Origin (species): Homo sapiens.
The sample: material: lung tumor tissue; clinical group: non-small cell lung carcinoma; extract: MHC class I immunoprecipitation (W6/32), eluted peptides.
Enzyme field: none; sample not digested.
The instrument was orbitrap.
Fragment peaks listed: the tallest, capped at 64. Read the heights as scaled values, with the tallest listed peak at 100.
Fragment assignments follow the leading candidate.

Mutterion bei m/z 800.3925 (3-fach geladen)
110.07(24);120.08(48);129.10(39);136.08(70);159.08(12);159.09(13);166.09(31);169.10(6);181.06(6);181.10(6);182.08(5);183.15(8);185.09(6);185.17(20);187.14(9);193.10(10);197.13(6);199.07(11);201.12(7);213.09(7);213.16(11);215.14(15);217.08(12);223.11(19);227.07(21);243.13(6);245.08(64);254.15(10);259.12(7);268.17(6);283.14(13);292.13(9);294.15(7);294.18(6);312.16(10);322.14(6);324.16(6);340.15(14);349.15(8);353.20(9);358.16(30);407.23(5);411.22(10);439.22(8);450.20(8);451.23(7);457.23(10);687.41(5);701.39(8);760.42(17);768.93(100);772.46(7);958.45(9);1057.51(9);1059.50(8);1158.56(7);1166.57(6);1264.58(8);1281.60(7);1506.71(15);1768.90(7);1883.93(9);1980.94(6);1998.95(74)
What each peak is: y1 at 166.09; y2 at 223.11; y3 at 324.16; y10 at 1166.57; y11 at 1281.60; b2 at 245.08; b3 at 358.16; b4 at 457.23; y11-NH3 at 1264.58; b2-H2O at 227.07; b3-H2O at 340.15; b4-H2O at 439.22; a2 at 217.08; int(TGY) at 322.14; int(GYQ) at 349.15; int(TGYQ) at 450.20; immonium F at 120.08; immonium Y at 136.08
Likeliest peptide: EDLVLTGYQVDKNKDDELTGF, probability 90%
Elemental formula: C105H163N25O39
Monoisotopic mass: 2398.1540 Da
Explained intensity: 38%
Bonds covered: 8 of 20
From protein: Cystatin-A (CSTA, P01040)